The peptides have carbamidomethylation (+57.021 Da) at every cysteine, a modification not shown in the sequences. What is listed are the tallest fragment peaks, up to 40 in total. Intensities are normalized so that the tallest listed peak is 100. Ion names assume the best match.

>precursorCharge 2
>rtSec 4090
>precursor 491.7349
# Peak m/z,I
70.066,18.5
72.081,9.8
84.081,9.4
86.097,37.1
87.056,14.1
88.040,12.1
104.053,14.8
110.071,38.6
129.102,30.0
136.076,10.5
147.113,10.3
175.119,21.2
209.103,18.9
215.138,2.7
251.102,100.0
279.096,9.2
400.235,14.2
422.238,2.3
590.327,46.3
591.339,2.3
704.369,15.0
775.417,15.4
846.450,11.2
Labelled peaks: [(70.066, "Imm-P"), (84.081, "Imm-K-NH3"), (87.056, "Imm-N"), (88.040, "a1+"), (129.102, "y1-H2O+"), (136.076, "Imm-Y"), (147.113, "y1+"), (251.102, "a2+"), (279.096, "b2+"), (422.238, "y3+"), (590.327, "y5+"), (704.369, "y6+")]
Candidate: DYNPAFQK
Confidence in the match: high, 95%
PTMs: none | Elemental formula: C45H63N11O14 | Intensity explained: 60% | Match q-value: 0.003 | Taxon: Pseudomonas putida

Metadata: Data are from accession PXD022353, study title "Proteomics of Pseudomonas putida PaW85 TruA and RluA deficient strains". The biological material was derived from Pseudomonas putida KT2440. Recorded for this sample: strain: PaW85 (KT2440 isogenic); material: whole cells; genotype: truA deletion; medium: M9 glucose + casamino acids; time: mid-log phase. Digestion: trypsin. Spectrometer: LTQ Orbitrap XL.